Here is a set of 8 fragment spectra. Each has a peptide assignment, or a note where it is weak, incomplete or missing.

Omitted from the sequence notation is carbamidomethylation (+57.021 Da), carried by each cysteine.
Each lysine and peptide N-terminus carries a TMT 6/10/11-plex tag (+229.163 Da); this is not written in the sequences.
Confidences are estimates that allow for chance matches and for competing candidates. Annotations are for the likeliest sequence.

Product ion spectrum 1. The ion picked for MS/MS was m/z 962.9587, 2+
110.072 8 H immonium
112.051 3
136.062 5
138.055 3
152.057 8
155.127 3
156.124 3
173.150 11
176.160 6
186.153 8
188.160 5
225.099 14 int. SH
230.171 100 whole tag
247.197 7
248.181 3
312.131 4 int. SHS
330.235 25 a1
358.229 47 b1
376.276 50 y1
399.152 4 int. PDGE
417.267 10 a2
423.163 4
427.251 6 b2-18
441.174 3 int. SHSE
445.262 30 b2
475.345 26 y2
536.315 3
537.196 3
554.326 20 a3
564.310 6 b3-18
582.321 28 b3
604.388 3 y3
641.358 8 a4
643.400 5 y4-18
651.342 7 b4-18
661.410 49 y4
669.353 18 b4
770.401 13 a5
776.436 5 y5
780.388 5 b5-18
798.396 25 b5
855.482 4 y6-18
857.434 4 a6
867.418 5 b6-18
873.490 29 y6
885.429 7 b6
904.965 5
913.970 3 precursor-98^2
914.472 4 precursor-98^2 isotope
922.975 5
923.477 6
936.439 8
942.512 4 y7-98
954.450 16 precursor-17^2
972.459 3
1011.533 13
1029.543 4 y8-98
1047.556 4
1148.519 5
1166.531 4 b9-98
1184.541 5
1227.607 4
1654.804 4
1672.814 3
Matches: {"QSHSESS(ph)PDGEVK": "98%"}
Intensity explained: 81% | Bond coverage: 12 of 12 | Protein match: Serine/arginine repetitive matrix protein 2 (Srrm2, Q8BTI8) | Precursor neutral mass: 1923.903 Da

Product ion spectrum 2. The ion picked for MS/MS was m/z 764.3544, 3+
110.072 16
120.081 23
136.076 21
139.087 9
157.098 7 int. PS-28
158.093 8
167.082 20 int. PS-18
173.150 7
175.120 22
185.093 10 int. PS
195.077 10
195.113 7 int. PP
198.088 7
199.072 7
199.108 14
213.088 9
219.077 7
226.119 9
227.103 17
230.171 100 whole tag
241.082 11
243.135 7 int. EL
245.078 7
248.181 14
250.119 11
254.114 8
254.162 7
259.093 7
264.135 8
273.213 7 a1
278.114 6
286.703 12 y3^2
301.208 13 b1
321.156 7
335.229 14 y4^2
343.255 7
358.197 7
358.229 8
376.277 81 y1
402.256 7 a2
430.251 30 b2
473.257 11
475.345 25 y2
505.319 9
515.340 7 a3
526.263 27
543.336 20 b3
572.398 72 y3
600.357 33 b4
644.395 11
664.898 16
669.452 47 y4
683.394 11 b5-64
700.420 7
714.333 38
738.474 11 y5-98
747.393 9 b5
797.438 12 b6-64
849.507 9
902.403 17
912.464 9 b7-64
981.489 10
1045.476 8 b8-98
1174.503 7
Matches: {"AELGM(ox)NDS(ph)PSQS(ph)PPVK": "85%", "AELGM(ox)NDSPS(ph)QS(ph)PPVK": "5%", "AELGM(ox)NDS(ph)PS(ph)QSPPVK": "5%"}
Intensity explained: 56% | Bond coverage: 9 of 15 | Protein match: Acetyl-coenzyme A synthetase, cytoplasmic (Acss2, Q9QXG4) | Precursor neutral mass: 2290.041 Da

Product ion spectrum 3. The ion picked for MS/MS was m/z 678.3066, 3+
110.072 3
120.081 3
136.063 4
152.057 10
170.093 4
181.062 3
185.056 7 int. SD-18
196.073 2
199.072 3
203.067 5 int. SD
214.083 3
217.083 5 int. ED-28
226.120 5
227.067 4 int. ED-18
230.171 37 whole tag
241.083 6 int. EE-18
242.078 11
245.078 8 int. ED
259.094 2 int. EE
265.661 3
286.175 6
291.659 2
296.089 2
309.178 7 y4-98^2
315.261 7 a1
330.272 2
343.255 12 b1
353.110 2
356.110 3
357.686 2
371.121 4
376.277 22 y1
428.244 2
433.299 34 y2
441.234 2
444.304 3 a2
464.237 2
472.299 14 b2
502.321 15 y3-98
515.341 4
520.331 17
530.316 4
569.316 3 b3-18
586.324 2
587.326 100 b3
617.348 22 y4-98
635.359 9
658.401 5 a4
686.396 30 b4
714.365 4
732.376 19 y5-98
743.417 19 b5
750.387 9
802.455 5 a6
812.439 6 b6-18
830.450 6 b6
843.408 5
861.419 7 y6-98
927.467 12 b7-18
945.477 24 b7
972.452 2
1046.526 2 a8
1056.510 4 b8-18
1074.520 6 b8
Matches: {"IEDVGSDEEDDS(ph)GK": "85%", "IEDVGS(ph)DEEDDSGK": "15%"}
Intensity explained: 77% | Bond coverage: 10 of 13 | Protein match: Heat shock protein HSP 90-beta (Hsp90ab1, P11499) | Precursor neutral mass: 2031.898 Da

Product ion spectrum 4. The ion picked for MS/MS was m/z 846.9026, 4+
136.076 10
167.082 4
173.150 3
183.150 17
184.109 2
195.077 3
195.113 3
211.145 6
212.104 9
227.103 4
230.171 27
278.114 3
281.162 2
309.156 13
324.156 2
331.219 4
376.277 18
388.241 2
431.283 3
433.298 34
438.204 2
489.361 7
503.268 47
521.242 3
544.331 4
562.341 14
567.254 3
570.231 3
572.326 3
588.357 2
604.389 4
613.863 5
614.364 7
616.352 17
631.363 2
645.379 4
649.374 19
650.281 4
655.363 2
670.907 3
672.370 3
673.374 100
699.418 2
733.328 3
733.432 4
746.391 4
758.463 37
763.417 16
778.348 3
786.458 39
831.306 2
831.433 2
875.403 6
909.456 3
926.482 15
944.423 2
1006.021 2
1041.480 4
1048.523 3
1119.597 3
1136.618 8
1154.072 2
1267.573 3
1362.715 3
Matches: unidentified
Precursor neutral mass: 3383.581 Da

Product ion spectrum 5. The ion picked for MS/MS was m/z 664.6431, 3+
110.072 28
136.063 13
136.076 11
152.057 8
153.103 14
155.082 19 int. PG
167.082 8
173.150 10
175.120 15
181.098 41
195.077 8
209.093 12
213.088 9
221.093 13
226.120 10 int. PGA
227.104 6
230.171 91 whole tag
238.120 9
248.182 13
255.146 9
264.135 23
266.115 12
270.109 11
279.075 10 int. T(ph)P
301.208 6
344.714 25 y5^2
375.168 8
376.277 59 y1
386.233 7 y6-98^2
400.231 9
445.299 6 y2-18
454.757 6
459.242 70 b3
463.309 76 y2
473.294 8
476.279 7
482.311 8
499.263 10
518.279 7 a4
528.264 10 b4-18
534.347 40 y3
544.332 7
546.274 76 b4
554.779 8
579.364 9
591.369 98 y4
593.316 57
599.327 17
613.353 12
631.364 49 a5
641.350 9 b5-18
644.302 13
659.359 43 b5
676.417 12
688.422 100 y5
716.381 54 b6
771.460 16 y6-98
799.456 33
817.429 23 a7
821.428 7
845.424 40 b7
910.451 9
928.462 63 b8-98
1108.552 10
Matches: {"GGDSIGET(ph)PT(ph)PGASK": "99%"}
Intensity explained: 65% | Bond coverage: 10 of 14 | Protein match: Splicing factor 3B subunit 1 (Sf3b1, Q99NB9) | Precursor neutral mass: 1990.907 Da

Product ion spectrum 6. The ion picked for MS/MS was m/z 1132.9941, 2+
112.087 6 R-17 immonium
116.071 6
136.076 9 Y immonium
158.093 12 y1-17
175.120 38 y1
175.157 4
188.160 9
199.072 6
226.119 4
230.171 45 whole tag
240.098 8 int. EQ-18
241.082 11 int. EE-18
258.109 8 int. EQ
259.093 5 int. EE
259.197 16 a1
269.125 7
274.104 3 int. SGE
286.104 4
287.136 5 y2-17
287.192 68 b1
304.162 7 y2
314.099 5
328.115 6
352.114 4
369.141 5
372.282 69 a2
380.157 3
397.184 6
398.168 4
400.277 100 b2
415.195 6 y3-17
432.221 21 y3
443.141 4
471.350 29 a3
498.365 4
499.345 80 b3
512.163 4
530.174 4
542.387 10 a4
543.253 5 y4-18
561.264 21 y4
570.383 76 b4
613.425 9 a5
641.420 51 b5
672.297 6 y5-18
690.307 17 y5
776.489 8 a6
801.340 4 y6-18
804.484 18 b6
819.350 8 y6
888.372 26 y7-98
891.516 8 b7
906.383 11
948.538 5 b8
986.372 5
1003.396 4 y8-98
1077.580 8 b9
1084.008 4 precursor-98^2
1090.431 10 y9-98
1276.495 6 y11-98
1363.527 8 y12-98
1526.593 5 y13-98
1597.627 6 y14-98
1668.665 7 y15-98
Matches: {"GLVAAYSGESDS(ph)EEEQER": "90%", "GLVAAYSGES(ph)DSEEEQER": "10%"}
Intensity explained: 89% | Bond coverage: 15 of 17 | Protein match: RNA-binding protein 10 (Rbm10, Q99KG3) | Precursor neutral mass: 2263.974 Da

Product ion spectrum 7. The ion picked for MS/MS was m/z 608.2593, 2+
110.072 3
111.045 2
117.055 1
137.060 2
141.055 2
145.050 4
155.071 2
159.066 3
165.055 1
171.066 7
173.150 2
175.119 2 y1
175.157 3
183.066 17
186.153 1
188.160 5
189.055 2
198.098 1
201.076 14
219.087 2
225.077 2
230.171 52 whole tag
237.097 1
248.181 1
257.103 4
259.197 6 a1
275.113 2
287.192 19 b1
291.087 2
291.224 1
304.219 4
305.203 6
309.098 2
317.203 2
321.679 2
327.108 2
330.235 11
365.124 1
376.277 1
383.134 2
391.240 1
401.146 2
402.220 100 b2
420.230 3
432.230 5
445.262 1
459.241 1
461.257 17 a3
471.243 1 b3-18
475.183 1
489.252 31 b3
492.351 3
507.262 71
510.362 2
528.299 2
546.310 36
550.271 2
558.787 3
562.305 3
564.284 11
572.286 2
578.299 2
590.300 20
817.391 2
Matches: {"GN(deam)SS(ph)QQ(deam)QR": "40%", "GN(deam)SS(ph)QQQ(deam)R": "40%"}
Precursor neutral mass: 1214.504 Da

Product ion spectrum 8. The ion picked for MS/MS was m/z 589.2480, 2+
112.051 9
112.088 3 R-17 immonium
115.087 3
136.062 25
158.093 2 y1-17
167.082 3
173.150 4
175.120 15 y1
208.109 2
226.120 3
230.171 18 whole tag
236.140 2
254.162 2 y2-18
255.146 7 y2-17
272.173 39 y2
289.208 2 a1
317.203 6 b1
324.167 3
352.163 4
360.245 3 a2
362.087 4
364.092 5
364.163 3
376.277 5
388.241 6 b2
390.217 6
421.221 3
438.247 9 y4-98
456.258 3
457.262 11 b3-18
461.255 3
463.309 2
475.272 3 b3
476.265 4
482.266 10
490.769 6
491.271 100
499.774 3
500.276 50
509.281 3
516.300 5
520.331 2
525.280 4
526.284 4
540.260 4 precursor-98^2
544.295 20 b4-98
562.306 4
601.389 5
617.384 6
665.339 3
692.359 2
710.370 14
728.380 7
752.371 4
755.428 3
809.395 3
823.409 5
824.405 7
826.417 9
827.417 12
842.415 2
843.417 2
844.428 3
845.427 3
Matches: {"SASS(ph)PS(ph)PR": "60%", "SAS(ph)SPS(ph)PR": "40%"}
Protein match: E3 ubiquitin-protein ligase TRIP12 (Trip12, G5E870) | Precursor neutral mass: 1176.481 Da

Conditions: Sample source (organism): Mus musculus. The study examines signaling changes underlying beta-cell dysfunction in obese diabetic db/db mice and their recovery toward a normal phenotype when moved from a hyperglycemic to a euglycemic environment. Pancreatic islets from db/db and wild-type mice were profiled by TMT-based quantitative phosphoproteomics and sialylated N-glycopeptide proteomics. Islet proteins digested, TMT labeled, sequential TiO2 enrichment of phosphopeptides and formerly sialylated N-linked glycopeptides; LC-MS/MS on Orbitrap Fusion Lumos and Q Exactive HF.